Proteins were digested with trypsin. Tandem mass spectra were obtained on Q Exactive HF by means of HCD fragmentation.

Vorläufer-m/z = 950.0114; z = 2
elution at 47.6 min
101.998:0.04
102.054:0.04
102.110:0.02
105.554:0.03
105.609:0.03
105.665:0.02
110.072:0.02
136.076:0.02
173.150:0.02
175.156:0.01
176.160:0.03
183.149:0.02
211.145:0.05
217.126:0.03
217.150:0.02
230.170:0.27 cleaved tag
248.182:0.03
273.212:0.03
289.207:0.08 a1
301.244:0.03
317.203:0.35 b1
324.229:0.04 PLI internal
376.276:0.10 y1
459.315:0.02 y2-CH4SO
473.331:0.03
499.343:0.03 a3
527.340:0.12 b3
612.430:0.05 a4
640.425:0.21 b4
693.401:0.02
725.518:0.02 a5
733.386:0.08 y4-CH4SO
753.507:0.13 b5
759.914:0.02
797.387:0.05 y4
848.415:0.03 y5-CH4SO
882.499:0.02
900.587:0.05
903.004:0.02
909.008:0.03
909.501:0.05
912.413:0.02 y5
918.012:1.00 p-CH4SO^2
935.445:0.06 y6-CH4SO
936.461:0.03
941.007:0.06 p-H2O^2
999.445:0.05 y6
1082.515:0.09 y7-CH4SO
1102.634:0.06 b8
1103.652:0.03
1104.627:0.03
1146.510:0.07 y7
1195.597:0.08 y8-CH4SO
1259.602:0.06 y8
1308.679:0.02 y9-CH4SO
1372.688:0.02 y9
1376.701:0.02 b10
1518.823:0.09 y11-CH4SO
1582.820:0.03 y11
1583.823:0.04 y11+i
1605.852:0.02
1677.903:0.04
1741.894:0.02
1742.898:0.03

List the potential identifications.
(tmt)-SPLIIFSDC(cam)NM(ox)K(tmt) (confidence 0.99)

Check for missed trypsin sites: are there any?
None.

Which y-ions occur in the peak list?
y1, y4, y5, y6, y7, y8, y9 and y11.

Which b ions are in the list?
b1, b3, b4, b5, b8 and b10.

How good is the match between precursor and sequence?
m/z (calc) = 950.0096; error = +1.8 ppm.